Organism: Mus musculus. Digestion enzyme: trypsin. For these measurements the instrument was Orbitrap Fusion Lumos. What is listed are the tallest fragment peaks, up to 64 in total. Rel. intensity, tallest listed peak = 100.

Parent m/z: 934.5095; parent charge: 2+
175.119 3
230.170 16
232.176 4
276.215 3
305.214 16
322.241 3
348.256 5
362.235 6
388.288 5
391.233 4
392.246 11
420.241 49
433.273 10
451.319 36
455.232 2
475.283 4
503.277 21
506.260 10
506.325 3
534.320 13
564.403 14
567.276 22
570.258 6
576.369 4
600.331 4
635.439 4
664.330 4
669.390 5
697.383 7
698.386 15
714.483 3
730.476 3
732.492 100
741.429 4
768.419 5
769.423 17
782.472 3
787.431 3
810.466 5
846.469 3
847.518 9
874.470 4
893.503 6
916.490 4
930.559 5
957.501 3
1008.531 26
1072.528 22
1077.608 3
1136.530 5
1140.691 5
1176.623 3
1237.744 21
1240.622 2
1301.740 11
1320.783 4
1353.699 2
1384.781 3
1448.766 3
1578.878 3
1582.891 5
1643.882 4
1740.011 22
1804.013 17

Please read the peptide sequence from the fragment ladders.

The neutral mass calculated from the precursor m/z 934.5095 and charge 2+ is 1867.004 Da.

From a start of water plus a proton (19.018), the y ions read from the C-terminal end:
y1 451.319: +432.301 = K(+304.21)
y2 564.403: +113.084 = L/I
y3 635.439: +71.036 = A
y4 732.492: +97.053 = P
y5 847.518: +115.026 = D
y(n) 1301.740: +454.222 = an open gap
y(n) 1448.766: +147.026 = M(+15.99)
From the final y ion to the full peptide (MH+): 419.25 = D with the terminal +304.21

b series, reading in from the N-terminus, initial value a proton (1.007):
b1 420.241: +419.234 = D with the terminal +304.21
b2 567.276: +147.035 = M(+15.99)
b3 664.330: +97.054 = P
b5 874.470: +210.140 = tentatively L/I + P, order unknown
b7 1136.530: +262.060 = tentatively D + M(+15.99), order unknown

Joining the ladders at b 874.470 and y 847.518: 147.03 = M(+15.99)

So far the sequence reads [TMTpro]-DM[Oxidation]P[210.140 Da]M[Oxidation]DPALK[TMTpro], with masses in place of the unread parts. L is written for L/I.

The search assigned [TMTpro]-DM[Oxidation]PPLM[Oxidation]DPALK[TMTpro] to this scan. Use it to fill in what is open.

210.140 = PL (calculated 210.137)
Peptide mass: 1867.008 Da (calculated).

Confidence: 0.99
Ions assigned: 451.319: y1, 564.403: y2, 635.439: y3, 732.492: y4, 847.518: y5, 1301.740: y9, 1448.766: y10, 420.241: b1, 567.276: b2, 664.330: b3, 874.470: b5, 1136.530: b7, 714.483: y4-H2O, 930.559: y6-CH4SO, 1140.691: y8-CH4SO, 1237.744: y9-CH4SO, 1384.781: y10-CH4SO, 503.277: b2-CH4SO, 600.331: b3-CH4SO, 697.383: b4-CH4SO, 810.466: b5-CH4SO, 957.501: b6-CH4SO, 1072.528: b7-CH4SO, 1240.622: b9-CH4SO, 1353.699: b10-CH4SO, 392.246: a1, 846.469: a5, 455.232: int. M[Oxidation]PPL, 570.258: int. PPLM[Oxidation]D, 305.214: tag ion